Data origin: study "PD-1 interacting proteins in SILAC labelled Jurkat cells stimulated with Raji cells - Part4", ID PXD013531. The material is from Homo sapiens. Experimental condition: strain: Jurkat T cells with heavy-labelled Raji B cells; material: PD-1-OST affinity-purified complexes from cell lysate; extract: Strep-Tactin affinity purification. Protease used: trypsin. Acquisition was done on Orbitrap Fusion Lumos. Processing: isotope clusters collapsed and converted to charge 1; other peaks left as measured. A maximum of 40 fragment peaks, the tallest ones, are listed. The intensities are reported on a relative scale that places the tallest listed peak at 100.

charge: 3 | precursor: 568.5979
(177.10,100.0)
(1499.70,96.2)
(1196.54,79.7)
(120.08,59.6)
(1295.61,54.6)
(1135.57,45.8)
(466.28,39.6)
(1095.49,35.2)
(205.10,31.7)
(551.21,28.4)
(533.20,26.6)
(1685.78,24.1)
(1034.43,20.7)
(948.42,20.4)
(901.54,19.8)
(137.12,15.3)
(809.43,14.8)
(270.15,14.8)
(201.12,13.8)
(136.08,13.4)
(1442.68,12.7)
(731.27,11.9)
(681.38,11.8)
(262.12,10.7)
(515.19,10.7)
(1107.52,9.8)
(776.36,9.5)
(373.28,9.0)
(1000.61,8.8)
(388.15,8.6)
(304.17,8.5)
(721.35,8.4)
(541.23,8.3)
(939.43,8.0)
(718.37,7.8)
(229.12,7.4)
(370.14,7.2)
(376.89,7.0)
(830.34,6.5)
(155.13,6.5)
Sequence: GFGFVTFESEDIVEK, good, 85%
Mods: none | Chemical formula: C79H114N16O26 | Matched intensity: 54% | Bonds covered: 6 of 14 | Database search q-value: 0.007 | Protein match: RNA-binding protein Musashi homolog 1 (MSI1, O43347) | Protein positions: 151-165 | Precursor neutral mass: 1702.772 Da | Order taken from the database: G1-F2, E8-K15
Fragment assignments: imm(F) = 120.08; a2+ = 177.10; b2+ = 205.10; b3+ = 262.12; y8+ = 948.42; y9+ = 1095.49; y10+ = 1196.54; y11+ = 1295.61; y12+ = 1442.68; y13+ = 1499.70